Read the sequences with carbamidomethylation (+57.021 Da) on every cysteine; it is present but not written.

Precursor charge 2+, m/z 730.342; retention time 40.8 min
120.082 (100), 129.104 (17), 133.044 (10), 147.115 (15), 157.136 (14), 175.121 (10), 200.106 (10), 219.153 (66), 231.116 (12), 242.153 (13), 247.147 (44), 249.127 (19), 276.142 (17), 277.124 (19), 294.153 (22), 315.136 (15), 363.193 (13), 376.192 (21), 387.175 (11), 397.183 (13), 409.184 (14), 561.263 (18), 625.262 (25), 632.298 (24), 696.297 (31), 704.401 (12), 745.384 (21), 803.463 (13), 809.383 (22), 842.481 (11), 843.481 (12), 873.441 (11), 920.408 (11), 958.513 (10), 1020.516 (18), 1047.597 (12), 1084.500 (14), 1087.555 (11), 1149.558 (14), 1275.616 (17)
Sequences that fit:
1. VFEFQLASEDM[Oxidation]K [0.99]
Elemental formula: C65H98N14O22S; Protein match: 3-alpha-hydroxysteroid dehydrogenase type 1 (Akr1c14, Q91WT7); Location: 283-294; Taxon: Mus musculus; Stretches of unproven order: V1-F2, F4-Q5, S8-E9
Ion assignments: 120.082 immonium F; 129.104 y1-18; 147.115 y1; 219.153 a2; 242.153 internal-QL; 247.147 b2; 276.142 y2-18; 277.124 y2-17; 294.153 y2; 376.192 b3; 409.184 y3; 561.263 y5-64; 625.262 y5; 632.298 y6-64; 696.297 y6; 745.384 y7-64; 809.383 y7; 873.441 y8-64; 920.408 y8-17; 1020.516 y9-64; 1149.558 y10-64

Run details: Derived from Mus musculus. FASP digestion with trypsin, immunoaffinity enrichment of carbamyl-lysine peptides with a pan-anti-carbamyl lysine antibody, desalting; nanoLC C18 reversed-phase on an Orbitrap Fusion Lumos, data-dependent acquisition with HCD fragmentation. Sample details: material: liver; extract: carbamyl-lysine peptide immunoenrichment. Enzyme used for proteolysis: trypsin. Recorded with HCD fragmentation (instrument: Orbitrap Fusion Lumos).